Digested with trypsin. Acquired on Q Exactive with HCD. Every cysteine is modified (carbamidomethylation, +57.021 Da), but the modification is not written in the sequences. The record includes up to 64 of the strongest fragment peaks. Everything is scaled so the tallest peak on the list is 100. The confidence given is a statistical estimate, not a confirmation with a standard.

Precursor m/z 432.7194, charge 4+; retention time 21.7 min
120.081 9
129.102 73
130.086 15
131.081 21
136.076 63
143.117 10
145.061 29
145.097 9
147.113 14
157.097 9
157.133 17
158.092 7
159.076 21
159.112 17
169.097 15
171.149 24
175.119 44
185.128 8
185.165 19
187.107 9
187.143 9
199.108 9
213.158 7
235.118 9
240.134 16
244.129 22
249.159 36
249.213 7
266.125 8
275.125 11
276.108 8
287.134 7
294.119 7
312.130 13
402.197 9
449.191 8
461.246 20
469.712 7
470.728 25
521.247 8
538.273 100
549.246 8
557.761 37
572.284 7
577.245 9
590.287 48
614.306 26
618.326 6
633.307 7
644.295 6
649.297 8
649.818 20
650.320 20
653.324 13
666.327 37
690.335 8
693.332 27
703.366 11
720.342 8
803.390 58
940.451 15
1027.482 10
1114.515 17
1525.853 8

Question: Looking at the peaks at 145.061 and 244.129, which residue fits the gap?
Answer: Difference 99.068, in line with valine (V) (residue mass 99.068).

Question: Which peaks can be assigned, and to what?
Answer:
mz,ion
175.119,y1 +R
538.273,y4 +PHE
666.327,y5 +Q
803.390,y6 +H
402.197,y6²⁺
940.451,y7 +H
470.728,y7²⁺
1027.482,y8 +S
1114.515,y9 +S
557.761,y9²⁺
614.306,y10²⁺ +I
649.818,y11²⁺ +A
693.332,y12²⁺ +S
145.061,b2 +SG
244.129,b3 +V
158.092,y1-NH3
287.134,y2-NH3
521.247,y4-NH3
549.246,y9-NH3²⁺
129.102,int(GV-CO)
131.081,int(SA-CO)
157.097,int(GV)
157.133,int(AI-CO)
159.076,int(SA)
159.112,int(VS-CO)
169.097,int(VS-H2O)
185.128,int(AI)
187.107,int(VS)
235.118,int(PH)
266.125,int(HQ)
275.125,int(HH)
294.119,int(SSH-H2O)
312.130,int(SSH)
449.191,int(SSHH)
650.320,y11²⁺ iso1

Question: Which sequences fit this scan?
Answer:
1. SGVVSAISSHHQPHER (99%)

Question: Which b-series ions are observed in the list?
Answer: b2 and b3.